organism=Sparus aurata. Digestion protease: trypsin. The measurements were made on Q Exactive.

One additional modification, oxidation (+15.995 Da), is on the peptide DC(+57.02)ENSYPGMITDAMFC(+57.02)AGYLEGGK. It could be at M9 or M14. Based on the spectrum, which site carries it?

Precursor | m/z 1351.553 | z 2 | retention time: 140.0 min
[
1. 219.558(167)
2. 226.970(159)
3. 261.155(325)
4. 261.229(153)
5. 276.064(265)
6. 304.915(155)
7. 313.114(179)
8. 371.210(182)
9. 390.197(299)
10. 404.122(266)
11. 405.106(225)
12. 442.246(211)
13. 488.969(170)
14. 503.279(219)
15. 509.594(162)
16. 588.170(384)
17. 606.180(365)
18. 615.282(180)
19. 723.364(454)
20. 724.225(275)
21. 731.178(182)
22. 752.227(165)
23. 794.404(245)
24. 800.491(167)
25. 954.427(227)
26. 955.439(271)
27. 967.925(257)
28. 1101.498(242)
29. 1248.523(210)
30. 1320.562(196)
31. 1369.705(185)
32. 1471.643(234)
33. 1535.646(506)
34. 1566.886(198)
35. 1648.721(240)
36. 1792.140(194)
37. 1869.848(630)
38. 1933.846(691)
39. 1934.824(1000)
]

Judged by y11 at 1248.523, y14 at 1535.646 and y15 at 1648.721, the fit is to M14 and not to M9. The site is M14: DC(+57.02)ENSYPGMITDAM(+15.99)FC(+57.02)AGYLEGGK.

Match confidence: 0.99
Fragment annotation: y3 (261.155), b2 (276.064), y4 (390.197), internal-C(+57.02)EN (404.122), b3 (405.106), y5 (503.279), b5-H2O (588.170), b5 (606.180), internal-PGMITD (615.282), y7 (723.364), y8 (794.404), y9 (954.427), y9 iso1 (955.439), y10 (1101.498), y11 (1248.523), y14-CH4SO (1471.643), y14 (1535.646), y15 (1648.721), y18-CH4SO (1869.848), y18 (1933.846)